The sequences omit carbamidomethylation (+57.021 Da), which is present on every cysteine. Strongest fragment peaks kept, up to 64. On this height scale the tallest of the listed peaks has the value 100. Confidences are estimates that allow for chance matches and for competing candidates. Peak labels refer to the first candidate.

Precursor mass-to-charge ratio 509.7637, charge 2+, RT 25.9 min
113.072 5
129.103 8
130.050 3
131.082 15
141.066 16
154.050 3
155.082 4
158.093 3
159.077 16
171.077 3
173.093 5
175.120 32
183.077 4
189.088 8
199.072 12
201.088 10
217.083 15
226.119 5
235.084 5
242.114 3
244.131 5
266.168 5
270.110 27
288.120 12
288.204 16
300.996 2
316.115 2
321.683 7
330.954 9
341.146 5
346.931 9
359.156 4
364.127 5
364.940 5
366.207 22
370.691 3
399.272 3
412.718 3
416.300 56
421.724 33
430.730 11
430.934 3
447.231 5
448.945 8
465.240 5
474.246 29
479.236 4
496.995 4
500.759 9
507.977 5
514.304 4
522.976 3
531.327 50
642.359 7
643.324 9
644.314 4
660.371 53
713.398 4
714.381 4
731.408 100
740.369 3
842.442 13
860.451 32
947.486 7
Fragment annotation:
175.120  y1 +R
288.204  y2 +I
416.300  y3 +K
531.327  y4 +D
266.168  y4 2+
660.371  y5 +E
731.408  y6 +A
366.207  y6 2+
860.451  y7 +E
430.730  y7 2+
947.486  y8 +S
474.246  y8 2+
159.077  b2 +AS
288.120  b3 +E
359.156  b4 +A
158.093  y1-NH3
399.272  y3-NH3
514.304  y4-NH3
642.359  y5-H2O
321.683  y5-H2O 2+
713.398  y6-H2O
714.381  y6-NH3
842.442  y7-H2O
421.724  y7-H2O 2+
465.240  y8-H2O 2+
141.066  b2-H2O
270.110  b3-H2O
341.146  b4-H2O
131.082  a2
500.759  prec-H2O 2+
173.093  int. EA-CO
183.077  int. EA-H2O
189.088  int. SE-CO
199.072  int. SE-H2O
201.088  int. EA
217.083  int. SE
244.131  int. DK
316.115  int. AED
Best candidate: ASEAEDKIR, probability 0.99
Modifications: none; Elemental formula: C41H71N13O17; Calculated mass: 1017.5091 Da; Error: +3.7 ppm; Share of listed intensity explained: 84%; Neutral mass: 1017.513 Da; Residues whose order the peaks leave open: none

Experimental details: Sample origin: Homo sapiens. Fragmentation used: HCD.